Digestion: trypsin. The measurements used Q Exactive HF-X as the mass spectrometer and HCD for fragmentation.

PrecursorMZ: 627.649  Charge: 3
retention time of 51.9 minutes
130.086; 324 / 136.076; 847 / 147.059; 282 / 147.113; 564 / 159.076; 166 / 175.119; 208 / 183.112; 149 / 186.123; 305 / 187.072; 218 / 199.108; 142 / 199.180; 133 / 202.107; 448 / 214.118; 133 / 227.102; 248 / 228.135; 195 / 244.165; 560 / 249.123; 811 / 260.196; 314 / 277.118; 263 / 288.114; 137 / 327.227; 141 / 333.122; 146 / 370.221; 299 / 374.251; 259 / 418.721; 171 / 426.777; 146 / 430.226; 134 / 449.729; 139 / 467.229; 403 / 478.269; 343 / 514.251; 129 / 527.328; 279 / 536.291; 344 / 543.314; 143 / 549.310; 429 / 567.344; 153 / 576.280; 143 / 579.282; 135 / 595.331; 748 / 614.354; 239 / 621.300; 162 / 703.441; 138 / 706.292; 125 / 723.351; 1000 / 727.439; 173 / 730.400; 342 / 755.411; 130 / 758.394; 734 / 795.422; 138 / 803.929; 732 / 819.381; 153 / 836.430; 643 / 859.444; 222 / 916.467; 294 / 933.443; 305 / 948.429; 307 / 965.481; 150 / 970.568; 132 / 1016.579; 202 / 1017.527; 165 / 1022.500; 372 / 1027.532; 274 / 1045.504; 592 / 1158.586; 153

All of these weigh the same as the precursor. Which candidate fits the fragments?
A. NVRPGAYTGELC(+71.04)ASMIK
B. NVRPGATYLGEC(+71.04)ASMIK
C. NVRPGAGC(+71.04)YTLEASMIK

A (NVRPGAYTGELC(+71.04)ASMIK). Count of matched b and y ions: 18 for A, 12 for B and 7 for C.

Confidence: fairly confident, 90%
Assigned peaks:
130.086  y1-NH3
136.076  immonium Y
147.113  y1
159.076  TG internal
186.123  a2
187.072  GE internal
214.118  b2
260.196  y2
333.122  C(+71.04)AS internal
370.221  b3
418.721  y7++
430.226  b8++
449.729  b9-H2O++
478.269  y4
514.251  b10-H2O++
549.310  y5
595.331  b6
723.351  y6
730.400  a7
758.394  b7
836.430  y7
859.444  b8
916.467  b9
965.481  y8
1022.500  y9
1045.504  b10
1158.586  b11